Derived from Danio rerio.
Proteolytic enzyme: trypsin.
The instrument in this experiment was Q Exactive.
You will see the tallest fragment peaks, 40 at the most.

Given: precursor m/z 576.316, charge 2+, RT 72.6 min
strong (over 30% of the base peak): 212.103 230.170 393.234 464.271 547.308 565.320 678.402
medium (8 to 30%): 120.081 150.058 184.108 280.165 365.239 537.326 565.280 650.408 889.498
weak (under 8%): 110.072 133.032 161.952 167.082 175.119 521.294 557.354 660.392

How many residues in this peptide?
The peptide has 8 residues.

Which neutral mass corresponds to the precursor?
Computed: 1150.617 Da. Method: (m/z − 1.00728) × 2.

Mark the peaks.
150.06 (y1), 393.23 (b1), 464.27 (b2), 565.32 (b3), 678.40 (b4), 889.50 (b6), 547.31 (b3-H2O), 660.39 (b4-H2O), 365.24 (a1), 537.33 (a3), 650.41 (a4), 184.11 (PN-CO internal), 212.10 (PN internal), 230.17 (whole tag)

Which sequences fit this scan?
{"[TMT6plex]-YATLPNIM": 0.99}

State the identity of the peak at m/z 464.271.
Assignment for m/z 464.271: b2, i.e. the first 2 residues (YA), charge 1+.

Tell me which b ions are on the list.
b1, b2, b3, b4 and b6.

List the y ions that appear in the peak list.
y1.